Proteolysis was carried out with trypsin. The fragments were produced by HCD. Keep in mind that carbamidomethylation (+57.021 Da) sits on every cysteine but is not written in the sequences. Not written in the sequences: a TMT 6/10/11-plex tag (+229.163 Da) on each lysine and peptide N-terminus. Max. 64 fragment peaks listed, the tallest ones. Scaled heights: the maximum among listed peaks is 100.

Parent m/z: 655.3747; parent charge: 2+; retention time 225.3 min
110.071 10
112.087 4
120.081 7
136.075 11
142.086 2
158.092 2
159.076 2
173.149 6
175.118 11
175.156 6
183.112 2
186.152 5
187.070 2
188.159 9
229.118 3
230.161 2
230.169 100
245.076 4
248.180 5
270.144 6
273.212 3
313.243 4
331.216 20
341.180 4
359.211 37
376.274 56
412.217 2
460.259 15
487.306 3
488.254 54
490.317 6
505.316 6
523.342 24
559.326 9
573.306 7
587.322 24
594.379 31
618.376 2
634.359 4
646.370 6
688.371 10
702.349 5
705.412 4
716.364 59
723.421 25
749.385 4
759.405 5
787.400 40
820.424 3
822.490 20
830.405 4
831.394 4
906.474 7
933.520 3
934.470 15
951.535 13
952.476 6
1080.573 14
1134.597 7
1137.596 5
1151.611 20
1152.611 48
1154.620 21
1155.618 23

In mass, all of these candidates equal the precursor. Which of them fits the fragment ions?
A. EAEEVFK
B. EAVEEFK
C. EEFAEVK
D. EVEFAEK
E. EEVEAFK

E: EEVEAFK. The b and y ions that match come to 6 for A, 6 for B, 6 for C, 7 for D and 12 for E.

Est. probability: 0.99
Matched peaks: y1 376.274, y2 523.342, y3 594.379, y4 723.421, y5 822.490, y6 951.535, b1 359.211, b2 488.254, b3 587.322, b4 716.364, b5 787.400, b6 934.470, y4-H2O 705.412, y6-H2O 933.520, a1 331.216, a2 460.259, a3 559.326, a4 688.371, a5 759.405, a6 906.474, parent-H2O++ 646.370, int EV 229.118, imm F 120.081, tag ion 230.169